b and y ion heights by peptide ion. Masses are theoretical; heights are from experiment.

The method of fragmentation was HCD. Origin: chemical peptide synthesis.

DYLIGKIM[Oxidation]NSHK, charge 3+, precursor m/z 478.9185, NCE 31
147.113: 21 y1
186.106: 1 y3²⁺
279.098: 87 b2
284.172: 35 y2
371.204: 5 y3
373.187: 2 y6²⁺
392.182: 17 b3
437.234: 17 y7²⁺
465.745: 100 y8²⁺
485.247: 6 y4
522.287: 92 y9²⁺
578.829: 63 y10²⁺
660.361: 2 y11²⁺
745.366: 27 y6
873.461: 4 y7
930.483: 25 y8
1043.567: 1 y9

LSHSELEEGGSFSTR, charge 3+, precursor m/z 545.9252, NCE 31
175.119: 50 y1
201.123: 46 b2
338.182: 18 b3
363.199: 70 y3
510.267: 43 y4
554.257: 38 b5
597.299: 34 y5
654.321: 32 y6
667.341: 40 b6
711.342: 100 y7
796.384: 24 b7
840.385: 23 y8

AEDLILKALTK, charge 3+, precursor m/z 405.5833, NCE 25
147.113: 13 y1
201.087: 23 b2
248.160: 7 y2
280.692: 2 y5²⁺
316.114: 4 b3
337.234: 4 y6²⁺
361.245: 3 y3
393.776: 13 y7²⁺
429.198: 4 b4
432.282: 11 y4
450.318: 14 y8²⁺
507.832: 100 y9²⁺
542.282: 2 b5
560.377: 15 y5
572.353: 48 y10²⁺
673.461: 28 y6
783.461: 1 b7
786.545: 11 y7
899.629: 2 y8

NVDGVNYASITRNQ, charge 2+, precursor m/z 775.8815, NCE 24
147.076: 7 y1
214.119: 53 b2
261.119: 9 y2
329.146: 20 b3
386.167: 38 b4
417.220: 16 y3
485.235: 31 b5
518.268: 40 y4
533.767: 2 y9²⁺
599.278: 11 b6
611.812: 1 y11²⁺
631.352: 17 y5
645.826: 4 b12²⁺
669.326: 7 y12²⁺
702.847: 5 b13²⁺
718.384: 60 y6
718.860: 6 y13²⁺
762.342: 18 b7
789.421: 72 y7
833.379: 10 b8
920.411: 4 b9
952.485: 38 y8
1033.495: 4 b10
1066.528: 100 y9
1134.543: 3 b11
1165.596: 10 y10
1222.617: 29 y11
1290.644: 9 b12
1337.644: 68 y12
1404.687: 3 b13

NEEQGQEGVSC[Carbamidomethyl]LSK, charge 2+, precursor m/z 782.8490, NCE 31
147.113: 11 y1
234.145: 31 y2
244.093: 89 b2
347.229: 11 y3
373.135: 54 b3
507.260: 16 y4
594.292: 91 y5
750.381: 85 y7
879.424: 67 y8
1064.504: 100 y10
1192.563: 20 y11
1321.605: 17 y12

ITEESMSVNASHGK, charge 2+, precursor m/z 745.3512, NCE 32
147.113: 4 y1
204.134: 16 y2
215.139: 37 b2
341.193: 33 y3
344.182: 6 b3
428.225: 30 y4
465.727: 4 y9²⁺
473.224: 10 b4
499.262: 20 y5
509.243: 9 y10²⁺
573.764: 8 y11²⁺
613.305: 56 y6
638.285: 15 y12²⁺
688.809: 30 y13²⁺
712.374: 36 y7
799.406: 93 y8
930.446: 51 y9
1017.478: 100 y10
1062.477: 3 b10
1146.521: 57 y11
1275.563: 61 y12
1376.611: 20 y13

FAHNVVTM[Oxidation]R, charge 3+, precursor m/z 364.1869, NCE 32
175.119: 61 y1
212.105: 4 y3²⁺
219.113: 2 b2
235.611: 12 b4²⁺
285.145: 3 b5²⁺
322.154: 13 y2
356.172: 62 b3
423.202: 100 y3
436.724: 4 y7²⁺
470.215: 80 b4
522.270: 19 y4
569.283: 45 b5
621.339: 4 y5
735.382: 11 y6

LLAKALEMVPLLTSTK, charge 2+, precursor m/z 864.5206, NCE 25
227.175: 17 b2
248.160: 4 y2
298.213: 17 b3
335.193: 12 y3
426.307: 32 b4
436.240: 20 y4
497.345: 53 b5
549.324: 5 y5
610.429: 49 b6
697.428: 3 b13²⁺
715.918: 52 y13²⁺
739.471: 50 b7
751.437: 69 y14²⁺
759.461: 100 y7
791.468: 15 b15²⁺
807.979: 3 y15²⁺
858.529: 45 y8
870.512: 32 b8
969.580: 61 b9
989.570: 60 y9
1118.613: 70 y10
1231.697: 67 y11
1292.801: 9 b12
1302.734: 65 y12
1393.849: 4 b13
1501.866: 3 y14

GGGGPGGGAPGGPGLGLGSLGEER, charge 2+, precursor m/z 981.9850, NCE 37
115.050: 2 b2
172.072: 5 b3
175.119: 26 y1
229.093: 10 b4
304.162: 34 y2
326.146: 19 b5
383.167: 12 b6
433.204: 4 y3
440.189: 7 b7
490.226: 20 y4
497.210: 7 b8
568.247: 11 b9
592.817: 4 y12²⁺
603.310: 9 y5
665.300: 1 b10
690.342: 7 y6
698.365: 9 y15²⁺
722.322: 1 b11
733.884: 1 y16²⁺
747.363: 24 y7
779.343: 2 b12
860.447: 8 y8
867.942: 1 y20²⁺
917.469: 32 y9
933.417: 1 b14
1030.553: 6 y10
1087.574: 6 y11
1184.627: 22 y12
1241.648: 14 y13
1298.670: 15 y14
1395.723: 100 y15
1466.760: 6 y16
1523.781: 8 y17
1580.803: 5 y18
1637.824: 3 y19
1734.877: 1 y20

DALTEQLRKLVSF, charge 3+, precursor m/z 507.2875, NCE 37
166.086: 63 y1
187.071: 68 b2
253.118: 76 y2
300.155: 9 b3
495.808: 13 y8²⁺
560.330: 31 y9²⁺
593.366: 7 y5
610.854: 100 y10²⁺
667.396: 39 y11²⁺
749.467: 16 y6
862.551: 17 y7
990.609: 20 y8
1119.652: 16 y9

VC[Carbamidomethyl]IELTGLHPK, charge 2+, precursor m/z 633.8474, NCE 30
147.113: 51 y1
244.166: 39 y2
260.106: 100 b2
373.190: 17 b3
381.224: 15 y3
502.233: 14 b4
551.330: 21 y5
584.313: 24 y10²⁺
652.378: 50 y6
765.462: 45 y7
894.504: 75 y8
1007.588: 81 y9
1023.529: 4 b9
1167.619: 4 y10

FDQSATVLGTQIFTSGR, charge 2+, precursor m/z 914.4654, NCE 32
175.119: 6 y1
232.140: 5 y2
263.103: 11 b2
319.172: 9 y3
391.161: 15 b3
420.220: 13 y4
478.193: 6 b4
549.230: 5 b5
567.289: 20 y5
650.278: 4 b6
680.373: 12 y6
749.346: 3 b7
808.431: 9 y7
862.430: 1 b8
909.479: 15 y8
966.500: 100 y9
1079.584: 89 y10
1178.653: 30 y11
1279.700: 48 y12
1350.738: 16 y13
1437.770: 15 y14
1565.828: 1 y15

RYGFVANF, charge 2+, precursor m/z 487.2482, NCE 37
166.086: 47 y1
280.129: 10 y2
377.193: 13 b3
524.262: 100 b4
623.330: 83 b5
694.367: 40 b6
808.410: 28 b7